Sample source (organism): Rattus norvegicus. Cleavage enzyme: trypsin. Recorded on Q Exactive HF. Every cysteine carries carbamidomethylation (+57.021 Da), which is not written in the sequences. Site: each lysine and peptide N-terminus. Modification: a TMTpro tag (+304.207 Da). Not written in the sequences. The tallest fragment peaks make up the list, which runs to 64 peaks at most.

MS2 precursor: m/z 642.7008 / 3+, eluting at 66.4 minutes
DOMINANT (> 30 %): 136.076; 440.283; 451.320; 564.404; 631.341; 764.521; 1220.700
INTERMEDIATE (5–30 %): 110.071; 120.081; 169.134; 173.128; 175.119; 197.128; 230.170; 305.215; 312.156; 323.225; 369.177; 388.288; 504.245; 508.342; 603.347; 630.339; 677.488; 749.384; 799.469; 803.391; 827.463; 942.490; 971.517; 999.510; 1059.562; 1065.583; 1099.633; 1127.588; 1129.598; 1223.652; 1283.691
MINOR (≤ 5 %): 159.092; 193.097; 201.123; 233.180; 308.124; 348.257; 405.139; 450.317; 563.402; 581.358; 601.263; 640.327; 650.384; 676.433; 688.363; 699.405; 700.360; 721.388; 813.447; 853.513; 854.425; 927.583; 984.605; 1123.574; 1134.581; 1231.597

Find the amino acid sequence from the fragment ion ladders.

Precursor at m/z 642.7008 and 3+, hence neutral mass 1925.081 Da.

y fragments, read from the C-terminus, starting with one water and one proton (19.018):
y1 451.320: +432.302 = K(+304.21)
y2 564.404: +113.084 = L/I
y3 677.488: +113.084 = L/I
y4 764.521: +87.033 = S
y5 927.583: +163.062 = Y
y6 984.605: +57.022 = G
y7 1099.633: +115.028 = D
Gap between the last y ion and the whole peptide (MH+): 826.45 = residues left unassigned

b ladder, read from the N-terminal end, beginning with a proton (1.007):
b2 631.341: +630.334 = perhaps Y + Y, after taking off the terminal +304.21
b4 827.463: +196.122 = a mass that would fit P + V
b5 942.490: +115.027 = D
b6 999.510: +57.020 = G

Combined: [630.334][196.122]DGYSLLK. These steps give only the mass of each gap. Each L may be isoleucine.

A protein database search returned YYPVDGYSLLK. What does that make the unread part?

630.334 = (tmtpro)-YY (calculated 630.334)
196.122 = PV (calculated 196.121)
The whole peptide comes to 1925.080 Da, against 1925.081 measured.

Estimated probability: 0.99
Peak assignments:
mz,ion
631.341,b2
451.320,y1
564.404,y2
440.283,a1
136.076,Imm-Y
764.521,y4
169.134,internal PV-28
603.347,a2
312.156,internal PVD
677.488,y3
197.128,internal PV
999.510,b6
305.215,cleaved tag
827.463,b4
1099.633,y7
369.177,internal PVDG
971.517,a6
942.490,b5
173.128,internal SL-28
799.469,a4
984.605,y6
1231.597,b8-18
201.123,internal SL
927.583,y5
308.124,internal GYS